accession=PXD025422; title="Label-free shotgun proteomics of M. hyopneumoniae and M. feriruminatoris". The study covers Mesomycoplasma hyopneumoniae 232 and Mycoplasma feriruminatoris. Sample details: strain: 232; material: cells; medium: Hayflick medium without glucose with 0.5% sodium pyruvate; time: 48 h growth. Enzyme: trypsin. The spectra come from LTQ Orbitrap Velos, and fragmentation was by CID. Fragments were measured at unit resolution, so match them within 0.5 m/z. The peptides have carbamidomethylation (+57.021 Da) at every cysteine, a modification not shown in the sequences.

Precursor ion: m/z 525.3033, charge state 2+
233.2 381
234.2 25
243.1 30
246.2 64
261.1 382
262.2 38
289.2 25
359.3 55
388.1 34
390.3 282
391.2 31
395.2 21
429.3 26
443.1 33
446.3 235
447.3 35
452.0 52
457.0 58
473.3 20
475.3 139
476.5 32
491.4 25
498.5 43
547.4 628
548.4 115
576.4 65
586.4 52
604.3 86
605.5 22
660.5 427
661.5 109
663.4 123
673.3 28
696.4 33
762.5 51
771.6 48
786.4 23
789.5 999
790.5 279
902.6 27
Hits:
#1 FLEITSIAR (prob. 99%)
Elemental formula: C48H80N12O14 | Precursor mass error: +0.3 ppm | Bond coverage: 7 of 8 | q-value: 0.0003 | Order not fixed by the main ion series: A8-R9
Peaks accounted for:
a2: 233.2
b2-H2O: 243.1
y2: 246.2
b2: 261.1
y3: 359.3
b3: 390.3
b3 13C: 391.2
y4-NH3: 429.3
y4: 446.3
y4 13C: 447.3
a4: 475.3
y5: 547.4
y5 13C: 548.4
a5: 576.4
b5-H2O: 586.4
b5: 604.3
b5 13C: 605.5
y6: 660.5
y6 13C: 661.5
a6: 663.4
y7-H2O: 771.6
y7: 789.5
y7 13C: 790.5
y8: 902.6